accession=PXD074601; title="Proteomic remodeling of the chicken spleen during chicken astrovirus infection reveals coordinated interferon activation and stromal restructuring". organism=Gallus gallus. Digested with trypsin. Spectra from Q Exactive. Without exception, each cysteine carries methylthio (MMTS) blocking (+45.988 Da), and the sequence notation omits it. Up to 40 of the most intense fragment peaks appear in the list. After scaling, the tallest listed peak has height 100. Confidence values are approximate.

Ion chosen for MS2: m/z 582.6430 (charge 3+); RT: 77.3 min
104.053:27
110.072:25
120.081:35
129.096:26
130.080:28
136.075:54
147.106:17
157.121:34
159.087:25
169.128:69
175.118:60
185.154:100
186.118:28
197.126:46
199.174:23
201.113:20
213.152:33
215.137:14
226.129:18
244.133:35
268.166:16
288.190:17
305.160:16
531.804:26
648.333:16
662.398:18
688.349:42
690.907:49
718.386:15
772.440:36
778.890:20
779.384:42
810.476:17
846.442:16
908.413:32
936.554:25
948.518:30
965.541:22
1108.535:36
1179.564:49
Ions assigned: 104.053 -> immonium M, 201.113 -> y3-NH3 2+, 268.166 -> int(PVA), 648.333 -> y5, 688.349 -> y12 2+, 779.384 -> y6, 908.413 -> y7, 1108.535 -> y9, 1179.564 -> y10
Match: VLGTPVASIEMTEDRK
Assignment confidence: 90%
Next best: n/a
Modifications: none
Precursor error: +2.4 ppm
Bond coverage: 6 of 15
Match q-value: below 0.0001
Protein match: Multifunctional protein CAD (CAD, A0A8V0Y085)
Measured neutral mass: 1744.907 Da